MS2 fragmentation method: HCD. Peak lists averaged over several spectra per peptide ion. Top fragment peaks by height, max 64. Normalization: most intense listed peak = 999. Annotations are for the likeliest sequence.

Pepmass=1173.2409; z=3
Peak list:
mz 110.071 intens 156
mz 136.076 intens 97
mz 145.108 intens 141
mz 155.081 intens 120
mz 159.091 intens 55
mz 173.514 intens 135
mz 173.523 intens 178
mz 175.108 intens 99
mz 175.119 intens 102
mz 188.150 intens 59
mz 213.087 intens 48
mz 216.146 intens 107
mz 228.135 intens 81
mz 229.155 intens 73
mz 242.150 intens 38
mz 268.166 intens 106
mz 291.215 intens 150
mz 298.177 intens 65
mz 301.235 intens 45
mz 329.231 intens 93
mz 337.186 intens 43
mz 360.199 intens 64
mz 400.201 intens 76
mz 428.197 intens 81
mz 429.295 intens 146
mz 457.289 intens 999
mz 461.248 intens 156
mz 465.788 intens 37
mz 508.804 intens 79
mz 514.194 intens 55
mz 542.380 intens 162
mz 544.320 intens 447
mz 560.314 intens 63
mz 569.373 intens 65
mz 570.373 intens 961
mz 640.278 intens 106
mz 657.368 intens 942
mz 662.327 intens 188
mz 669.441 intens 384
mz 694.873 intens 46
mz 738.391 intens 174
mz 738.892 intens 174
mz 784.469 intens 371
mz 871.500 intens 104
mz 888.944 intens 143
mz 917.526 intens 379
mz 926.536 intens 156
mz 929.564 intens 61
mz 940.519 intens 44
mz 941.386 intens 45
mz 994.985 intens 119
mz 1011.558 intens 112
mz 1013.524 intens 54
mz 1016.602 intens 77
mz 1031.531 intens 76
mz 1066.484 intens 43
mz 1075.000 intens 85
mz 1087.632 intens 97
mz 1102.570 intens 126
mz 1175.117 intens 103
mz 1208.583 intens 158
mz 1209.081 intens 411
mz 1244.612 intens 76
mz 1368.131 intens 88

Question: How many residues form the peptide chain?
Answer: Number of residues: 30.

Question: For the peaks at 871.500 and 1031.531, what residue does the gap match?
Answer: Taking the difference yields 160.031, in agreement with cysteine (C) with carbamidomethylation, residue mass 160.031.

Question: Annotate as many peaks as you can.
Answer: 175.119: y1+; 360.199: y3+; 461.248: y4+; 560.314: y5+; 657.368: y6+; 929.564: y7+; 1016.602: y8+; 508.804: y8++; 1087.632: y9+; 544.320: y9++; 694.873: y11++; 738.391: y12++; 888.944: y14++; 994.985: y16++; 1075.000: y17++; 1208.583: y20++; 216.146: b1+; 329.231: b2+; 457.289: b4+; 570.373: b5+; 669.441: b6+; 784.469: b7+; 871.500: b8+; 1031.531: b9+; 1102.570: b10+; 1066.484: y17-NH3++; 1013.524: b9-H2O+; 188.150: a1+; 301.235: a2+; 429.295: a4+; 542.380: a5+; 155.081: int PG; 213.087: int PD; 242.150: int LGA; 268.166: int PGL; 298.177: int PVT; 428.197: int PGLC[Carbamidomethyl]; 514.194: int PDWD; 640.278: int PGLC[Carbamidomethyl]PD; 159.091: immonium W; 145.108: tag ion; 738.892: y12++ isotope; 1209.081: y20++ isotope

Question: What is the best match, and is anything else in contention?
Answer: [iTRAQ4plex]-ALGALVDSC[Carbamidomethyl]APGLC[Carbamidomethyl]PDWDSWDASK[iTRAQ4plex]PVTNAR
P(correct): 0.99

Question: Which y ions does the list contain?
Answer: y1, y3, y4, y5, y6, y7, y8, y9, y11, y12, y14, y16, y17 and y20.

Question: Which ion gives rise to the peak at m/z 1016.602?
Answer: At m/z 1016.602 the ion is y8+, which denotes the last 8 residues (SKPVTNAR), charge 1+.